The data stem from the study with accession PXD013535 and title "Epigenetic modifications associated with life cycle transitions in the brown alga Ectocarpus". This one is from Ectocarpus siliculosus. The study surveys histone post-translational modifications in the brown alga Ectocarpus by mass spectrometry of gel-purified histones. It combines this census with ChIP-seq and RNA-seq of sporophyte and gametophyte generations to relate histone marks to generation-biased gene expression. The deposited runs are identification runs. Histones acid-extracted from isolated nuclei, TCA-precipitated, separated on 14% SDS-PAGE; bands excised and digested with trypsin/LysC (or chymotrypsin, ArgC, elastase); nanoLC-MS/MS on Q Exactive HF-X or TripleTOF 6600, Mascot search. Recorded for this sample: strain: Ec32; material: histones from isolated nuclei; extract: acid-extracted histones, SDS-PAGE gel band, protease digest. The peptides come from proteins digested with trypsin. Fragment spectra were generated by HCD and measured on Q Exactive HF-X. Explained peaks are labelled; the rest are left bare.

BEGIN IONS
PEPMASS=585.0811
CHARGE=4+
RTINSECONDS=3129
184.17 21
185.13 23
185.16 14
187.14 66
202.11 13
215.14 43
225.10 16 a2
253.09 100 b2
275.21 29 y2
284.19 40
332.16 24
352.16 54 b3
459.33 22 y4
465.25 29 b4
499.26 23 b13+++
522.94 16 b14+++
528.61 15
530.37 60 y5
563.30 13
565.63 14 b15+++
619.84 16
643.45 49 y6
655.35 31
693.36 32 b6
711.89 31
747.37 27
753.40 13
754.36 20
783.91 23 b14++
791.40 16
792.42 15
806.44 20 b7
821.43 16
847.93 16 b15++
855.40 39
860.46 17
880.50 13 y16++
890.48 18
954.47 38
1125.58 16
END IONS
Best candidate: DHVLIDLVHTHTNAQLAAIKK [0.99]
Elemental formula: C104H173N31O30
Calculated mass: 2336.2965 Da
Error: -0.5 ppm
Bonds covered: 12 of 20
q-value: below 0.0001
Residues whose order the peaks leave open: D1-H2, V8-N13, A18-I19
Apparently also in the isolation window: IAM(ox)LAIAGHLTQQNTR, 3+, precursor 585.32. Ions: b2 185.13, b3 332.16, y6 747.37, y7 860.46, y10 1125.58